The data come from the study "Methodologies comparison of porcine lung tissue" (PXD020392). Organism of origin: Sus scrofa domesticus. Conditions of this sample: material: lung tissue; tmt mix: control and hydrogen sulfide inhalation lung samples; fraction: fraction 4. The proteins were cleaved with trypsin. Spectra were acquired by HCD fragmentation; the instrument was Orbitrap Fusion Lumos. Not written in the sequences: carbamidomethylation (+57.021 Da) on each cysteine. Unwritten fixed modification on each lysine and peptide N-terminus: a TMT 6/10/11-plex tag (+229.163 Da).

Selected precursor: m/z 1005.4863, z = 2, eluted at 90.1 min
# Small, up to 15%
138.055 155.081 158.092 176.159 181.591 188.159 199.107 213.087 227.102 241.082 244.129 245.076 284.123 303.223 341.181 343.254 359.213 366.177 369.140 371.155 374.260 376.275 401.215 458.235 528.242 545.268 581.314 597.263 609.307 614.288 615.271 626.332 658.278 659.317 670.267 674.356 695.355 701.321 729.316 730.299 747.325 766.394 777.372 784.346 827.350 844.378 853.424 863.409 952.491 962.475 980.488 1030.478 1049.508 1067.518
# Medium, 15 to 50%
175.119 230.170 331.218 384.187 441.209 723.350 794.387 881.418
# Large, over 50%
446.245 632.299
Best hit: TDYNASVSVPDSSGPER
ID confidence: 0.99
Monoisotopic mass: 2008.9541 Da
Matched intensity: 83%
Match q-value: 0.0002
Observed mass: 2008.958 Da
Annotated peaks: 155.081: int(GP) | 158.092: y1-NH3 | 175.119: y1 | 199.107: int(PE-CO) | 213.087: int(PD) | 227.102: int(PE) | 230.170: intact tag | 284.123: int(GPE) | 303.223: a1 | 331.218: b1 | 371.155: int(SGPE) | 384.187: y3-NH3 | 401.215: y3 | 441.209: y4-NH3 | 446.245: b2 | 458.235: y4 | 528.242: y5-NH3 | 545.268: y5 | 581.314: a3 | 609.307: b3 | 614.288: y6-H2O | 615.271: y6-NH3 | 632.299: y6 | 695.355: a4 | 723.350: b4 | 729.316: y7-H2O | 730.299: y7-NH3 | 747.325: y7 | 766.394: a5 | 794.387: b5 | 827.350: y8-NH3 | 844.378: y8 | 853.424: a6 | 863.409: b6-H2O | 881.418: b6 | 952.491: a7 | 962.475: b7-H2O | 980.488: b7 | 1030.478: y10 | 1049.508: b8-H2O | 1067.518: b8